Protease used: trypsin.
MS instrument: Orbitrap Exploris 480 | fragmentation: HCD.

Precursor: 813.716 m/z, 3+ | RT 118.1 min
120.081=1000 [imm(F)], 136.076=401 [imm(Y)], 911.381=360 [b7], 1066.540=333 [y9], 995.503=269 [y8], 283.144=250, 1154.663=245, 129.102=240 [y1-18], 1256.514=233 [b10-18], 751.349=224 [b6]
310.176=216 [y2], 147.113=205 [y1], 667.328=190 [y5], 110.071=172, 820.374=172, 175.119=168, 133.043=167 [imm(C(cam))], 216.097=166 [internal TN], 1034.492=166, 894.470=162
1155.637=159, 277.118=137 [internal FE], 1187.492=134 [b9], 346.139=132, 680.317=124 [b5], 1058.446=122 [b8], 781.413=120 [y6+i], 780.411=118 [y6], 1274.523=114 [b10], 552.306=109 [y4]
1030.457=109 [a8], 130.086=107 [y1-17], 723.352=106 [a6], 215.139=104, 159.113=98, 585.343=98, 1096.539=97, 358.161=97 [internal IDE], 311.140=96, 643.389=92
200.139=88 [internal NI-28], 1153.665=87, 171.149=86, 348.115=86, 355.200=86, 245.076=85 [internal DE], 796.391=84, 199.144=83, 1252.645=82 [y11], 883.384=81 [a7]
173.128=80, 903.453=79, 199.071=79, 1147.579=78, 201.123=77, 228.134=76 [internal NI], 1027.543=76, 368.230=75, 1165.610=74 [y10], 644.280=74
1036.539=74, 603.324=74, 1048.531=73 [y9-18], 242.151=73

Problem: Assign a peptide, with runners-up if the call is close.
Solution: FDRFNAC[+57.0215]FESVATNIDEIYK, probability 99%

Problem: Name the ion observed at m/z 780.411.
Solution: The ion observed at m/z 780.411 is y6. It represents the last 6 residues (IDEIYK), charge 1+.